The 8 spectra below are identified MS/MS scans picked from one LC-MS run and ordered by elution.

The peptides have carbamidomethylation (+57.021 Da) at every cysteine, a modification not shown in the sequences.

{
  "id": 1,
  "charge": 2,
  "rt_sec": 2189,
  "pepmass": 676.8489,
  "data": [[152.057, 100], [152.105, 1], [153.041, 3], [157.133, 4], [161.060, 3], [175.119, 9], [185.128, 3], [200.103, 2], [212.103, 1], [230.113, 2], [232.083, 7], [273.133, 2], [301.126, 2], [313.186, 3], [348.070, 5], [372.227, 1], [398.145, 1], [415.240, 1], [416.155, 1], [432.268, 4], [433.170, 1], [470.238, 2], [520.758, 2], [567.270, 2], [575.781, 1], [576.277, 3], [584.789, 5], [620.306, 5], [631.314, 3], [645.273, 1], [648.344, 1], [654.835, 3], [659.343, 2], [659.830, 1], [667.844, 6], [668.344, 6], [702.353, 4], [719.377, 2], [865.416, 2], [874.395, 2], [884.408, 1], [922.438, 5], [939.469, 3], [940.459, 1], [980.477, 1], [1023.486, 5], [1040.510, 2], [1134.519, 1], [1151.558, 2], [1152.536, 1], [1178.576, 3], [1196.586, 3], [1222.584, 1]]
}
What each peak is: 175.119: y1, 668.344: parent-H2O^2 isotope, 667.844: parent-H2O^2, 620.306: y11^2, 1023.486: y9-NH3, 922.438: y8-NH3, 584.789: y10^2, 702.353: y6-NH3, 157.133: a2, 432.268: y3, 185.128: b2, 576.277: y10-NH3^2, 631.314: y5-NH3, 313.186: b3, 939.469: y8, 1178.576: b11, 1040.510: y9, 865.416: y7-NH3, 520.758: y9^2, 719.377: y6, 470.238: y8^2, 648.344: y5, 1222.584: y11-NH3, 575.781: y10-H2O^2, 415.240: y3-NH3
Candidate: LAQTGYASETRR (confidence 99%)

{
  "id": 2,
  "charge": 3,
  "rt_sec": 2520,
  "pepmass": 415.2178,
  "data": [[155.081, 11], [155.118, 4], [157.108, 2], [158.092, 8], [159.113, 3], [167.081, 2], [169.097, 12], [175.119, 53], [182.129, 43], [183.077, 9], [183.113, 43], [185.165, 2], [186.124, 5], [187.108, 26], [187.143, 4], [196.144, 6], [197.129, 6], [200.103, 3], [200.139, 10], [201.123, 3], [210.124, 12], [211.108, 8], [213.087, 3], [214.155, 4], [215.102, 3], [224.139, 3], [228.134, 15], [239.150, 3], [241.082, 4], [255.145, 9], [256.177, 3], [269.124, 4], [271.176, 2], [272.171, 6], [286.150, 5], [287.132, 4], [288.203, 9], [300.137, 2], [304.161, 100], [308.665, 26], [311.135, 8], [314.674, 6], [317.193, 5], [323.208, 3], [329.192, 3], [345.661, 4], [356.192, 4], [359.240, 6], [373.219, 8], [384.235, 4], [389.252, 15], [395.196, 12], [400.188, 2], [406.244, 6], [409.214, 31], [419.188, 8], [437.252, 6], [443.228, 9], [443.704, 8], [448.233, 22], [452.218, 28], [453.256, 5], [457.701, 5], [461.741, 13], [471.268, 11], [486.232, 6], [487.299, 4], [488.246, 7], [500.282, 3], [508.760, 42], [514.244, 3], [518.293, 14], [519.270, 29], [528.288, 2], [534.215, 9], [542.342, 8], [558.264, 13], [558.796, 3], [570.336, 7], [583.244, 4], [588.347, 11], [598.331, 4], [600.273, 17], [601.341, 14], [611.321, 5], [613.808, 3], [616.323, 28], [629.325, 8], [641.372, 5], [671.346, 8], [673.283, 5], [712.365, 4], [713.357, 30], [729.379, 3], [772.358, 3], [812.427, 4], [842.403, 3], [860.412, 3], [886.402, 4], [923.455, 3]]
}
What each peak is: 304.161: y2, 175.119: y1, 508.760: y8^2, 409.214: parent-H2O^3, 452.218: y7^2, 228.134: b2, 461.741: b8-H2O^2, 395.196: y6^2, 210.124: b2-H2O, 200.139: a2, 534.215: y4, 158.092: y1-NH3, 443.704: y7-NH3^2, 211.108: b2-NH3, 419.188: y3, 486.232: internal VRDD, 437.252: b4-H2O, 286.150: y2-H2O, 886.402: y7-NH3, 287.132: y2-NH3, 345.661: y5^2, 772.358: y6-NH3, 323.208: b3-H2O, 923.455: b8-NH3, 157.108: y1-H2O
Candidate: QVLNVRDDER (confidence 99%)

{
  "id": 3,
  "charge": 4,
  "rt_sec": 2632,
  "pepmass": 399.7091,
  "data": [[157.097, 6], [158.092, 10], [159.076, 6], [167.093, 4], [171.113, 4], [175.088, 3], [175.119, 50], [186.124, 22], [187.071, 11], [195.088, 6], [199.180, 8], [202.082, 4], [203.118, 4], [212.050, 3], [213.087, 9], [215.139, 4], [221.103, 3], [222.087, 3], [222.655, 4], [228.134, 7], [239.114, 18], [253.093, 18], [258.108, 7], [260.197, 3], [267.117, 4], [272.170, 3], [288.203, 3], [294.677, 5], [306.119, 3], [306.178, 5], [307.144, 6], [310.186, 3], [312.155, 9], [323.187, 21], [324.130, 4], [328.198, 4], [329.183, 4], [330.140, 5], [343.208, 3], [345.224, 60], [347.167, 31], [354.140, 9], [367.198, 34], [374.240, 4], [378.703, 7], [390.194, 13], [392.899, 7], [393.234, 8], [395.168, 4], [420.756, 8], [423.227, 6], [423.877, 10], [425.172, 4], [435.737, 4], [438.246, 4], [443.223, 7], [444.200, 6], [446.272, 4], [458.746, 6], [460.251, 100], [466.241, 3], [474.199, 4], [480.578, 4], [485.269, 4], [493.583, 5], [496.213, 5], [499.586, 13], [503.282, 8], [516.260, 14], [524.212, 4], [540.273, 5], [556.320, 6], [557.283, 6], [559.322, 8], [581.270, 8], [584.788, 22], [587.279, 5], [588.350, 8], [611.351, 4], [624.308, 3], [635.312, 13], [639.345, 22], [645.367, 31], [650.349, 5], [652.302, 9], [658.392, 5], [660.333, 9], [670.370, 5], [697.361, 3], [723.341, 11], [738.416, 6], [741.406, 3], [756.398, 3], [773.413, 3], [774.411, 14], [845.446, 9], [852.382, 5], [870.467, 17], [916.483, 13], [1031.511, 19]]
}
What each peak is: 460.251: y4, 345.224: y3, 175.119: y1, 645.367: y6, 186.124: a3, 584.788: y11^2, 323.187: y6^2, 1031.511: y10, 239.114: internal TH, 253.093: internal HD, 516.260: y10^2, 774.411: y7, 390.194: y11^3, 916.483: y9, 635.312: y12^2, 499.586: y15^3, 187.071: internal DA, 158.092: y1-NH3, 423.877: y12^3, 354.140: internal THD, 845.446: y8, 588.350: y5, 378.703: y7-H2O^2, 228.134: internal GGL, 258.108: internal DAA, 443.223: y4-NH3, 159.076: internal DA-CO, 458.746: y9^2, 157.097: b2, 423.227: y8^2, 294.677: y5^2, 324.130: internal HDA, 329.183: internal GGLT, 395.168: internal HDAA, 171.113: internal GL, 480.578: y14^3, 328.198: y3-NH3, 215.139: internal LT, 288.203: y2, 221.103: internal TH-H2O, 756.398: y7-H2O
Candidate: VGGLTHDAAEGKDGLR (confidence 99%)

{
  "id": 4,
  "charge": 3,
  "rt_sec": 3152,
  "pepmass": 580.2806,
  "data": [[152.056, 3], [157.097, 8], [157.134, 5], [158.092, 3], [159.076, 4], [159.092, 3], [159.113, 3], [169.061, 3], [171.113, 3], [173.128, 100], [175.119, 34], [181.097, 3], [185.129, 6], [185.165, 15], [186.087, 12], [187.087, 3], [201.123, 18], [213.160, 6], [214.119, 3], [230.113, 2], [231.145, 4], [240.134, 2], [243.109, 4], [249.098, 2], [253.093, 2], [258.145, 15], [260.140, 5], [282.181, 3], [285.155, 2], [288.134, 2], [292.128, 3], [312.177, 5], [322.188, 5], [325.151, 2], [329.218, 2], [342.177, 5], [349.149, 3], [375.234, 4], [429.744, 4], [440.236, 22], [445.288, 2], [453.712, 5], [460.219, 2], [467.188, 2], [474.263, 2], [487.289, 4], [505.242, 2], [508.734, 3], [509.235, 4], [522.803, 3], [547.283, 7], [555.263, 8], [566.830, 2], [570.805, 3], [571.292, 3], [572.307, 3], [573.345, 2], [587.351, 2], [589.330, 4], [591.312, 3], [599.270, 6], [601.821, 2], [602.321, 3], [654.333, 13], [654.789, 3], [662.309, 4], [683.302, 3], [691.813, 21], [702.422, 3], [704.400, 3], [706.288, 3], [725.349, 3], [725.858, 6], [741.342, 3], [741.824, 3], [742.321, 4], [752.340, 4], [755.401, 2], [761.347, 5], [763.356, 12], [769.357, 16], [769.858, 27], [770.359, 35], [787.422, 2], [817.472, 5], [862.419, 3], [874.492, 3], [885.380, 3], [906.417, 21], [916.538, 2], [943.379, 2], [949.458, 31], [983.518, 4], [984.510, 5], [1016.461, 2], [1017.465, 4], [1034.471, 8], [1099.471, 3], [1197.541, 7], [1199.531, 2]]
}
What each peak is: 173.128: a2, 770.359: y13^2 isotope, 175.119: y1, 769.858: y13^2, 440.236: y3, 691.813: y11^2, 906.417: y7, 201.123: b2, 769.357: y6, 258.145: b3, 654.333: y5, 186.087: internal GQ, 555.263: y4, 157.097: internal GV, 1034.471: y8, 1197.541: y9, 599.270: y9^2, 761.347: y13-NH3^2, 453.712: y7^2, 312.177: y2, 342.177: internal GVGQ, 158.092: y1-NH3, 292.128: internal QY, 654.789: y10-NH3^2, 349.149: internal GQY, 683.302: y11-NH3^2, 171.113: internal IG, 741.342: y12^2, 214.119: internal GVG, 508.734: y8-H2O^2, 467.188: internal HDVD, 253.093: internal HD, 285.155: internal VGQ, 1016.461: y8-H2O, 240.134: b3-H2O
Candidate: SIGVGQYQHDVDQHR (confidence 99%)

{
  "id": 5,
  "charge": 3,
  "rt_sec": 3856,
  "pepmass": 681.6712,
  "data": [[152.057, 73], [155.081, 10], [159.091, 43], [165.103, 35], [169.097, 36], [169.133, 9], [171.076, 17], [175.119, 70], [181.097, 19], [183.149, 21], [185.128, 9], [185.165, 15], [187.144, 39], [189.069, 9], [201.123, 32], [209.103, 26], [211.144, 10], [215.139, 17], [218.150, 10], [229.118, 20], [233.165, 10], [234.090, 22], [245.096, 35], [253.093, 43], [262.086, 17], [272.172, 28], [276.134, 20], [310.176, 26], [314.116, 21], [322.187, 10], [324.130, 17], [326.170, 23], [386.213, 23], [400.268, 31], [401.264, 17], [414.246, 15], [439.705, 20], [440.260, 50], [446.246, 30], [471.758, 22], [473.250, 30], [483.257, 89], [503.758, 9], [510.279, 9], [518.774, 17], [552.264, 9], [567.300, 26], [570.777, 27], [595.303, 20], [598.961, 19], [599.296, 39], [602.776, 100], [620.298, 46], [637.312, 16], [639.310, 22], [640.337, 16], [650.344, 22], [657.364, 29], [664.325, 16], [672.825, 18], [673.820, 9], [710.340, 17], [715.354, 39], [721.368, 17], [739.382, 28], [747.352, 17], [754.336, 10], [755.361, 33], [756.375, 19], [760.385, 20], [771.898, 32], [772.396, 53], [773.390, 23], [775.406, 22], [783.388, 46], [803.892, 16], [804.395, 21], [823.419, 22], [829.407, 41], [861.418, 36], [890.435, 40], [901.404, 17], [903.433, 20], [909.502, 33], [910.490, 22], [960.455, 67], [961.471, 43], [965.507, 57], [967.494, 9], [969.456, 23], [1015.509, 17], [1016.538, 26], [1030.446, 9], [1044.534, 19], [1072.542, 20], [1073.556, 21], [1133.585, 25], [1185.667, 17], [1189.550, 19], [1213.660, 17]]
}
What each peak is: 175.119: y1, 772.396: y14-CH4SO^2 isotope, 620.298: y16^3, 829.407: y15-CH4SO^2, 715.354: y13-CH4SO^2, 861.418: y15^2, 771.898: y14-CH4SO^2, 446.246: y7^2, 471.758: y8-CH4SO^2, 775.406: b8-H2O, 804.395: y14^2 isotope, 747.352: y13^2, 803.892: y14^2, 414.246: y7-CH4SO^2, 322.187: b3, 185.128: b2, 503.758: y8^2, 552.264: y9-H2O^2
Candidate: IAHDLGVSEDDVISM[Oxidation]NRR (confidence 90%)

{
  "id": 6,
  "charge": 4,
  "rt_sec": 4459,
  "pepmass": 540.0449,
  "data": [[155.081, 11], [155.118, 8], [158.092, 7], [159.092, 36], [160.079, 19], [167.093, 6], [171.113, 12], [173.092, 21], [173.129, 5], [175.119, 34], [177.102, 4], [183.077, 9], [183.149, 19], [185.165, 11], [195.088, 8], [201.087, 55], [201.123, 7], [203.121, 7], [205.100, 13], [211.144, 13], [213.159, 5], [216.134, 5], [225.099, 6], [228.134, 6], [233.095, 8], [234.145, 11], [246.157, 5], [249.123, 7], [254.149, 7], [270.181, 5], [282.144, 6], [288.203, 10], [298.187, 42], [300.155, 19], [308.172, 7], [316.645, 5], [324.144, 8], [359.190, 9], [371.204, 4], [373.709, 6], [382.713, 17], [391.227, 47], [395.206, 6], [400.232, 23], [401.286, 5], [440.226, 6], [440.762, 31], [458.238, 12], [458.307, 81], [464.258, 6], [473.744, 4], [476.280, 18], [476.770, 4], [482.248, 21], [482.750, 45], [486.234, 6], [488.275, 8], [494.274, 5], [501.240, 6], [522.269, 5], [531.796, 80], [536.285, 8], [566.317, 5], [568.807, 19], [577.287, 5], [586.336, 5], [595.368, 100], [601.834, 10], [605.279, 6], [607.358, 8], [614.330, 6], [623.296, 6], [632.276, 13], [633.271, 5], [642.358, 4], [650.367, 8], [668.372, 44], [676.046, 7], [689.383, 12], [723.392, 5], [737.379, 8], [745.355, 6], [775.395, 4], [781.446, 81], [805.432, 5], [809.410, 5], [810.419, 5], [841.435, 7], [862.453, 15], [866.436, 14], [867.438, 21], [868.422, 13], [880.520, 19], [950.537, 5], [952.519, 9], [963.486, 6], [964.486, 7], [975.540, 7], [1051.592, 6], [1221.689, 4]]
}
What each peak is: 668.372: y6, 862.453: y8, 632.276: b5, 205.100: a2, 458.238: y4, 234.145: y2, 601.834: y12^2, 650.367: y6-H2O, 233.095: b2, 488.275: y9^2, 975.540: y9, 676.046: y19^3, 440.226: y4-H2O, 316.645: b5^2, 805.432: y7, 566.317: y11^2, 216.134: y2-H2O, 177.102: y3-H2O^2, 642.358: y18^3, 371.204: y3
Candidate: MTENRIPLAGVIGHPISHSK (confidence 90%)

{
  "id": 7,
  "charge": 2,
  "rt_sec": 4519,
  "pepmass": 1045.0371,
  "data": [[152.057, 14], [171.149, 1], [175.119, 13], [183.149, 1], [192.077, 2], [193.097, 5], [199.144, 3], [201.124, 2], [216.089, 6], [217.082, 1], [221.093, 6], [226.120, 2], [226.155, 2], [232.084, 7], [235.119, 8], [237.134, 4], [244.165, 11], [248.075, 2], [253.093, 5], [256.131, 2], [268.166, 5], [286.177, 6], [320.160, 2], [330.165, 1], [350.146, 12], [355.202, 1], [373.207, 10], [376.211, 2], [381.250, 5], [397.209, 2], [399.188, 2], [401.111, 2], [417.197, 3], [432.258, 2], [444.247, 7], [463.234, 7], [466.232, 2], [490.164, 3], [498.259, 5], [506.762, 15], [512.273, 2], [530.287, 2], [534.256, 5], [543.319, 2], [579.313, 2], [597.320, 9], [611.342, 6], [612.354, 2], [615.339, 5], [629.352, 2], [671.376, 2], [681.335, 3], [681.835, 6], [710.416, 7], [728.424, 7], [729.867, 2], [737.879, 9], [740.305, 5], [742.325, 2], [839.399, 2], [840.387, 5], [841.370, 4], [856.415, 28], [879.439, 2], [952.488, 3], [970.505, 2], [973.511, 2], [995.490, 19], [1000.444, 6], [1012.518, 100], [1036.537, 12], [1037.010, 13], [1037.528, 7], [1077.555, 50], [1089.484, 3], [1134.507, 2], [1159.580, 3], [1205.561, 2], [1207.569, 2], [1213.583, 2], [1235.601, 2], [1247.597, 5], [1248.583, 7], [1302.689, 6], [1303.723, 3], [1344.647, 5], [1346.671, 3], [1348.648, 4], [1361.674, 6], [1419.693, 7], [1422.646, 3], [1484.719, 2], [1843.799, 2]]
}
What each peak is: 1012.518: y8, 1077.555: b10, 995.490: y17^2, 175.119: y1, 1036.537: parent-NH3^2, 350.146: internal PHD, 597.320: b6-H2O, 737.879: y12^2, 235.119: internal PH, 463.234: internal LPHD, 710.416: b7-H2O, 728.424: b7, 1361.674: y11, 1302.689: b12, 286.177: b3, 268.166: b3-H2O, 534.256: y4, 1344.647: y11-NH3, 1247.597: y10-NH3, 615.339: b6, 253.093: internal HD, 381.250: b4-H2O, 199.144: b2, 681.335: y11^2, 417.197: internal SISE, 226.120: internal PQ, 530.287: b10-H2O^2, 201.124: internal SI, 330.165: internal ISE, 171.149: a2, 217.082: internal SE
Candidate: VVSISELPHDPQPRPMMR (confidence 99%)
Probable second peptide in the scan: GYVSCVTDCPYDGAVAPEK [z=2] - 221.093: b2, 320.160: b3, 373.207: y3, 444.247: y4, 543.319: y5, 671.376: y7

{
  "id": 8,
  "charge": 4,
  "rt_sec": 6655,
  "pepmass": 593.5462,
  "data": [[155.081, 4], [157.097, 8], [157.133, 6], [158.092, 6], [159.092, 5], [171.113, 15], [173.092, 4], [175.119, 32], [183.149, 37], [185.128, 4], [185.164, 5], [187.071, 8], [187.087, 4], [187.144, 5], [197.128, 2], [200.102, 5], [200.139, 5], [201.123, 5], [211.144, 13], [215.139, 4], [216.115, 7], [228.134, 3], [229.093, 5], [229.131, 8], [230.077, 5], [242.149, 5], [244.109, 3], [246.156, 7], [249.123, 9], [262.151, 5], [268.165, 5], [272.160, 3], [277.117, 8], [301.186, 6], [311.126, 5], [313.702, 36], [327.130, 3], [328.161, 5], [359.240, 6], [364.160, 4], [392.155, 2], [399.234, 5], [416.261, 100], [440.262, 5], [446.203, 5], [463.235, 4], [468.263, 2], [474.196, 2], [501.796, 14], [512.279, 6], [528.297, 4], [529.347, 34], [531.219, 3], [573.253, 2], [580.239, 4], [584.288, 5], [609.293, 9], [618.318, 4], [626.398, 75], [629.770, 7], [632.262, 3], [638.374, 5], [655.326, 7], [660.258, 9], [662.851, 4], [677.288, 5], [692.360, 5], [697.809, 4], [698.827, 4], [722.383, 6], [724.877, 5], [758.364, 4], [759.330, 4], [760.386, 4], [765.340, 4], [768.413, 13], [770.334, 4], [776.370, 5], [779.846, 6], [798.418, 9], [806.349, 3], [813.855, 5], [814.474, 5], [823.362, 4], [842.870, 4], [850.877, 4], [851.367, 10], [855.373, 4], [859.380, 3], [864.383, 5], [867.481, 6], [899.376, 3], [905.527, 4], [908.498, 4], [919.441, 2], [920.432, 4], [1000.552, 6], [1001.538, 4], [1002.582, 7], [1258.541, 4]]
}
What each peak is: 175.119: y1, 501.796: y10^2, 1002.582: y10, 158.092: y1-NH3, 638.374: y6, 230.077: b2, 905.527: y9, 468.263: y4
Candidate: DNFTSQSVM[Oxidation]ETLPGPLGIGHVR (confidence 90%)

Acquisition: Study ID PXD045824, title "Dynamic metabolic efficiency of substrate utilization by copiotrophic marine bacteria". Species listed for the study: Alteromonas macleodii and Ruegeria pomeroyi DSS-3. Sample details: strain: DSS-3; material: cells; medium: glucose + acetate. Protein digestion was performed with trypsin. Instrument for these spectra: Orbitrap Fusion.